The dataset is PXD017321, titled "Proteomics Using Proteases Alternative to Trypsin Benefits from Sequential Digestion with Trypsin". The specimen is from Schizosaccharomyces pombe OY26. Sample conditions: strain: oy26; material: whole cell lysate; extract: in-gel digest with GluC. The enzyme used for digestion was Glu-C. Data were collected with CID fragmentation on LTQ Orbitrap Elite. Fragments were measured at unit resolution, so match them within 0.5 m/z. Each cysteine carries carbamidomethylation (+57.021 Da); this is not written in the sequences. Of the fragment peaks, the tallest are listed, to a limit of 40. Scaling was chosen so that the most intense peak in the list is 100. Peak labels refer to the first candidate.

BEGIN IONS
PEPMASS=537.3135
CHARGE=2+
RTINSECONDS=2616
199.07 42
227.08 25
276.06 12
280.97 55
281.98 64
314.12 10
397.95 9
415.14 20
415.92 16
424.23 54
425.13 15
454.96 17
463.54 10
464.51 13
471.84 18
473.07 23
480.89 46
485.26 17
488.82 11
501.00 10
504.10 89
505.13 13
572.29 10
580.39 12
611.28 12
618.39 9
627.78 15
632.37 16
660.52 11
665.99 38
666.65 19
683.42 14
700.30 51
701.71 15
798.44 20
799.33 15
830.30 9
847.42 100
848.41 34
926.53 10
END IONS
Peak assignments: y2 +KE 276.06 | y4 +LD 504.10 | y5 +K 632.37 | y7 +SQ 847.42 | y8(2+) +L 480.89 | b2 +LL 227.08 | b3 +S 314.12 | b6 +QKL 683.42 | b7 +D 798.44 | b8 +K 926.53 | a2 199.07 | y7(2+) or b4-H2O 424.23 | y4 isotope 505.13 | y7 isotope 848.41
Proposed peptides:
1. LLSQKLDKE (99%)
Elemental formula: C47H84N12O16
Calculated mass: 1072.6128 Da
Precursor mass error: -0.4 ppm
Matched intensity: 48%
Cleavages seen: 8 of 8
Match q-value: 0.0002
From protein: Aspartate aminotransferase, mitochondrial (SPBC725.01, O94320)